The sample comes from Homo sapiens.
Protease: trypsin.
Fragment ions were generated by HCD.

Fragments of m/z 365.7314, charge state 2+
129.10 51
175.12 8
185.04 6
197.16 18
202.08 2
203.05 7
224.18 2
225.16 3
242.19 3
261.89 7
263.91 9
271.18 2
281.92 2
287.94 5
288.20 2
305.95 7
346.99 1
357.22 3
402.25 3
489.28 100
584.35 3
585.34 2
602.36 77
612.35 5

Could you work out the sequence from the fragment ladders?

A neutral mass of 729.448 Da follows from the precursor at m/z 365.7314 with charge 2+.

From the C-terminus, the y series, with water plus one proton (19.018) as its origin:
y1 175.12: +156.10 = R
y2 288.20: +113.08 = L/I
y3 402.25: +114.05 = N
y4 489.28: +87.03 = S
y5 602.36: +113.08 = L/I
Subtracting the last y ion from MH+: 128.10 = K

The sequence assigned to this spectrum is KISNIR, and its computed mass is 729.450 Da. Telling L from I takes more than these masses.

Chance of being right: 99%
Identified fragments: 175.12 y1 | 202.08 int(SN) | 224.18 b2-H2O | 225.16 b2-NH3 | 242.19 b2 | 271.18 y2-NH3 | 288.20 y2 | 357.22 precursor-NH3++ | 402.25 y3 | 489.28 y4 | 584.35 y5-H2O | 585.34 y5-NH3 | 602.36 y5